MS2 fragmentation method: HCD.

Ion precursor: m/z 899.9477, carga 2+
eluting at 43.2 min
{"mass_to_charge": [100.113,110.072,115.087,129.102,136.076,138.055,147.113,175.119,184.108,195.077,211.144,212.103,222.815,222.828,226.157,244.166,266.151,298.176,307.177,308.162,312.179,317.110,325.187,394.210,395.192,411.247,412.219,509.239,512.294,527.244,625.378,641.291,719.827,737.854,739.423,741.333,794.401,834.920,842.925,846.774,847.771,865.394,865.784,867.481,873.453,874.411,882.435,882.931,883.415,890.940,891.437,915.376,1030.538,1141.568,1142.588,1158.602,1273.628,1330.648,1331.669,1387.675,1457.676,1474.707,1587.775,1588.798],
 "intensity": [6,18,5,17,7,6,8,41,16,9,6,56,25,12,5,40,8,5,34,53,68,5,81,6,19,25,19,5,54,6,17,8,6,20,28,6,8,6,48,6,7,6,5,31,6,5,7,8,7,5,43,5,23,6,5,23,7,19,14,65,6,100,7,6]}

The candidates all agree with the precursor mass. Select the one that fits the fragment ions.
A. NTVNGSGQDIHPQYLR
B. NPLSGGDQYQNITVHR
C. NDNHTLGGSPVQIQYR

Pick B, NPLSGGDQYQNITVHR. For the b and y ions, the match counts are 2 for A, 21 for B and 2 for C.

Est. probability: 99%
What each peak is:
imm(H)	110.07
imm(Y)	136.08
y_1	175.12
a_2	184.11
b_2-NH3	195.08
internal PL	211.14
b_2	212.10
internal PLS	298.18
b_3-H2O	307.18
b_3-NH3	308.16
y_2	312.18
internal SGGD	317.11
b_3	325.19
b_4-H2O	394.21
b_4-NH3	395.19
y_3	411.25
b_4	412.22
b_6-NH3	509.24
y_4	512.29
internal PLSGGD	527.24
y_5	625.38
b_7	641.29
y_13++	737.85
y_6	739.42
y_14++	794.40
y_15++	842.93
y_7	867.48
precursor-H2O++	890.94
precursor-NH3++	891.44
y_8	1030.54
y_9-NH3	1141.57
y_9	1158.60
y_10	1273.63
y_11	1330.65
y_12	1387.68
y_13-NH3	1457.68
y_13	1474.71
y_14	1587.78